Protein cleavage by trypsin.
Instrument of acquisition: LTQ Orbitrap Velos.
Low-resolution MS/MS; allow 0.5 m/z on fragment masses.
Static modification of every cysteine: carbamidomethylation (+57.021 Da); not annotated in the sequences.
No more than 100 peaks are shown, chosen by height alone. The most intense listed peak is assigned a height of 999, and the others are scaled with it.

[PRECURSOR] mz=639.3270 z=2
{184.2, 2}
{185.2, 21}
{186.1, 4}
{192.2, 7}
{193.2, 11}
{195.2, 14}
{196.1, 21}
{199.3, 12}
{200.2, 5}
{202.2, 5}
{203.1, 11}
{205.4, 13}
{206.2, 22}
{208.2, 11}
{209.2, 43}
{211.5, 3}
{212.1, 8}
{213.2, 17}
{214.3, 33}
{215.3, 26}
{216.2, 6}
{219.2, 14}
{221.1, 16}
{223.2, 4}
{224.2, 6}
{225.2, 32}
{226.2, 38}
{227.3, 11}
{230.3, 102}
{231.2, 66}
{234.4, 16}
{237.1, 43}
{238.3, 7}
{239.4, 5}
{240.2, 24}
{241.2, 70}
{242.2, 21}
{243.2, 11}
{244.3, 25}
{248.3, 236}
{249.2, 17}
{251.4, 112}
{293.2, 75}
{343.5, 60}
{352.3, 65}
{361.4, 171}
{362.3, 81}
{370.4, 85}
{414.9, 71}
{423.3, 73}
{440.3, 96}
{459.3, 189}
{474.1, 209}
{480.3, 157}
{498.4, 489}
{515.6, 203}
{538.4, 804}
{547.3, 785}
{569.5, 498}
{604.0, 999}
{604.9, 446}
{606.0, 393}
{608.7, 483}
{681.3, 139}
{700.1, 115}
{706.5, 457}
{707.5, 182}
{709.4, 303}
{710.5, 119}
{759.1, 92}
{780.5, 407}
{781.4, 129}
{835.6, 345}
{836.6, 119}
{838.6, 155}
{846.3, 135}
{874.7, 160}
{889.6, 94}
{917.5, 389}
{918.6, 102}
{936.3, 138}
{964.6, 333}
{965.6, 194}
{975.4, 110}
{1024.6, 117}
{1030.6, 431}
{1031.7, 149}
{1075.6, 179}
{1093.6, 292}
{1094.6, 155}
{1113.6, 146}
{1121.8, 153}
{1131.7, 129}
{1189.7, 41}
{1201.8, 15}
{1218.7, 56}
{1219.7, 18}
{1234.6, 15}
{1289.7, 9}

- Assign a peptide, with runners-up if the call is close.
  1. ALEEEHAHLTK (near certain, 99%)

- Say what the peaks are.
  604.0  y10++
547.3  y9++
569.5  y5+
498.4  y4+
706.5  y6+
1030.6  b9+
780.5  b7+
917.5  b8+
835.6  y7+
964.6  y8+
709.4  b6+
1093.6  y9+
248.3  y2+
965.6  y8+ isotope
459.3  b8++
707.5  y6+ isotope
1075.6  y9-H2O+
361.4  y3+
1094.6  y9+ isotope
1031.7  b9+ isotope
1113.6  b10-H2O+
1131.7  b10+
781.4  b7+ isotope
710.5  b6+ isotope
836.6  y7+ isotope
918.6  b8+ isotope
230.3  y2-H2O+
1189.7  y10-NH3+
185.2  b2+

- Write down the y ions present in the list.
  y2, y3, y4, y5, y6, y7, y8, y9 and y10.

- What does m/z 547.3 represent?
  m/z 547.3: y9++, the last 9 residues (EEEHAHLTK), charge 2+.

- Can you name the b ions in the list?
  b2, b6, b7, b8, b9 and b10.